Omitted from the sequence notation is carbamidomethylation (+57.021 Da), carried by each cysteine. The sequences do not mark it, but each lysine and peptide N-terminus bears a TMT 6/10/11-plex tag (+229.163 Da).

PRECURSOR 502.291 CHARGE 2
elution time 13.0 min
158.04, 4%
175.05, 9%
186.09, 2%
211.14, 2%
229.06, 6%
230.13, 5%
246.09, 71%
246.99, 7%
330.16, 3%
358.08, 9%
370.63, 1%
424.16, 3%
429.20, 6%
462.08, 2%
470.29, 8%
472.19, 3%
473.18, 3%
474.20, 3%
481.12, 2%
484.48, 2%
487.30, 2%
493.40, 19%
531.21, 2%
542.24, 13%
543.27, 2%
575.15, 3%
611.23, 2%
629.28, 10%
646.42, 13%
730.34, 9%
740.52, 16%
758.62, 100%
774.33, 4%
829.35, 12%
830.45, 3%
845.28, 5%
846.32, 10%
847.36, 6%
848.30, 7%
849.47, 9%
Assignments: 175.05: y1 +R; 246.09: y2 +A; 462.08: y4 +SE; 575.15: y5 +L; 646.42: y6 +A; 429.20: b2 +QA; 542.24: b3 +L; 629.28: b4 +S; 829.35: b6 +EA; 158.04: y1-NH3; 229.06: y2-NH3; 611.23: b4-H2O; 330.16: a1; 730.34: a5; 358.08: b1 or y3-NH3; 493.40: parent-H2O++; 543.27: b3 M+1; 830.45: b6 M+1
Best candidate: QALSEAR - 99%
Cleavages seen: 6 of 6; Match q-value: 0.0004; Residues the ladder does not order: none

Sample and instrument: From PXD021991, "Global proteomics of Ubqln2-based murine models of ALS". Species in the dataset: Homo sapiens and Mus musculus. Recorded for this sample: material: hippocampus; tmt channels: Ubqln2 knockout and wild type littermates mixed; method: TMT10-plex SPS-MS3, Orbitrap Fusion; fraction: 10. Digested with trypsin. Peptide fragmentation: CID. Fragment masses are of low resolution, good to about 0.5 m/z.